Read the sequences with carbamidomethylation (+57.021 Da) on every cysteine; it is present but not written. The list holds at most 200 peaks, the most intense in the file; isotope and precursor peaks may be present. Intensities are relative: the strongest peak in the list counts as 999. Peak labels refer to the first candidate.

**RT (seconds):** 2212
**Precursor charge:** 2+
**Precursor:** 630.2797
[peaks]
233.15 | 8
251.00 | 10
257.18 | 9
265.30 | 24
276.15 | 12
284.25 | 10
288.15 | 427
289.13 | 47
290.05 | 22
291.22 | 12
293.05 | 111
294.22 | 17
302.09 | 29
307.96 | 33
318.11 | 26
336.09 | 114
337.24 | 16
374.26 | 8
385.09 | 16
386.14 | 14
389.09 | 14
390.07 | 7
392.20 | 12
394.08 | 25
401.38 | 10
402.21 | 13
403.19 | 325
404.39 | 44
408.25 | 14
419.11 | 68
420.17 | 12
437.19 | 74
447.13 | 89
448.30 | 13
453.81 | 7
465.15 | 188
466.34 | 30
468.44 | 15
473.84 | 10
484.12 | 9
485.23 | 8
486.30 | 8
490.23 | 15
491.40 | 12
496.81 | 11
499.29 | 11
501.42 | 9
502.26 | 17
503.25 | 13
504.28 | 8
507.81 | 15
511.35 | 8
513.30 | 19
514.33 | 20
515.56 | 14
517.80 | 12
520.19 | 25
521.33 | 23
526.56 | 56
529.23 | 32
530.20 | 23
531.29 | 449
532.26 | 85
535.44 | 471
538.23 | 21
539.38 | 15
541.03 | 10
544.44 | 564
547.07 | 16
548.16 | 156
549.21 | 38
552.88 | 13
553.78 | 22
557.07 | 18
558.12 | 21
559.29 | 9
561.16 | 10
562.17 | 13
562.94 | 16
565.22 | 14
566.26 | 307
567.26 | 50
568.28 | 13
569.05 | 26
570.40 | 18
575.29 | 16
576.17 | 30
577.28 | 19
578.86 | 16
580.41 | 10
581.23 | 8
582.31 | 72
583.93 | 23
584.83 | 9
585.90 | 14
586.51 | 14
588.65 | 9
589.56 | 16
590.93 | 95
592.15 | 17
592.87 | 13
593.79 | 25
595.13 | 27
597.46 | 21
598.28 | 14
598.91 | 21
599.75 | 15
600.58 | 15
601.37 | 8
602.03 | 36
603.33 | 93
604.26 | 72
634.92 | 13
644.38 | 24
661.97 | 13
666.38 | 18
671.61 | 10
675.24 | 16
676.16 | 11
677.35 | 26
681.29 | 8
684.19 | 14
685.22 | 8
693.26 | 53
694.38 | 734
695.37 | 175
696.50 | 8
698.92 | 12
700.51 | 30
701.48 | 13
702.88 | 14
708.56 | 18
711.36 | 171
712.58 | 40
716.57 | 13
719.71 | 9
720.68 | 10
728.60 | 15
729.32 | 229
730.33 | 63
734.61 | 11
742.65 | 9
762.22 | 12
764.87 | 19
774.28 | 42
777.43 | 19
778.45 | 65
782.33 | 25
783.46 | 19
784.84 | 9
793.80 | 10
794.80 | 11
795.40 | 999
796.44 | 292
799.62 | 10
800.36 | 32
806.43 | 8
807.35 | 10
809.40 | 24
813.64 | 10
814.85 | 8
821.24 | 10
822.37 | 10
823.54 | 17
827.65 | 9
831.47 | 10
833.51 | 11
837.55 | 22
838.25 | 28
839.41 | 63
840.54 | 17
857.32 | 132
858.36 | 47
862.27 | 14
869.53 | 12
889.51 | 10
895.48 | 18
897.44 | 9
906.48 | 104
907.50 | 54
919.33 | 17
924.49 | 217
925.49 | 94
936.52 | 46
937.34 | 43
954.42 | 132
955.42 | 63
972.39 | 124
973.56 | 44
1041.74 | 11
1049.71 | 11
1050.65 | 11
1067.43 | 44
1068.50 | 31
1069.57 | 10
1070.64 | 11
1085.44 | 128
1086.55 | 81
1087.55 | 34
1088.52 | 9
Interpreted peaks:
795.40  y(6)
694.38  y(5)
544.44  y(8) 2+
535.44  y(8)-H2O 2+
531.29  y(4)
288.15  y(2)
403.19  y(3)
566.26  b(5)
796.44  y(6) 13C
729.32  b(6)
924.49  y(7)
465.15  b(4)
695.37  y(5) 13C
711.36  b(6)-H2O
548.16  b(5)-H2O
857.32  b(7)
954.42  b(8)-H2O
1085.44  b(9)
972.39  b(8)
336.09  b(3)
906.48  y(7)-H2O
925.49  y(7) 13C
447.13  b(4)-H2O
532.26  y(4) 13C
1086.55  b(9) 13C
437.19  a(4)
778.45  y(6)-NH3
730.33  b(6) 13C
839.41  b(7)-H2O
567.26  b(5) 13C
858.36  b(7) 13C
404.39  y(3) 13C
1067.43  b(9)-H2O
973.56  b(8) 13C
549.21  b(5)-H2O 13C
466.34  b(4) 13C
318.11  b(3)-H2O
677.35  y(5)-NH3
538.23  a(5)
840.54  b(7)-H2O 13C
448.30  b(4)-H2O 13C
Putative peptide: GDYETYQDIR
Chance of being right: 0.99
Mods: none
Mass error: -1.4 ppm
Bonds covered: 8 of 9
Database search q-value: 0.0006
Protein's organism: Gallus gallus
Neutral mass: 1258.545 Da
Order taken from the database: G1-D2

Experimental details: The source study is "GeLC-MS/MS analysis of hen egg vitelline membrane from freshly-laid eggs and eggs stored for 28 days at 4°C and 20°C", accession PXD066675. Sample species: Gallus gallus. Sample conditions: strain: Lohmann Tradition laying hens; material: egg vitelline membrane; time: 28 days storage; treatment: storage at 20 °C. Digestion was done with trypsin. The instrument was LTQ Orbitrap Velos. Fragment masses are of low resolution, good to about 0.5 m/z.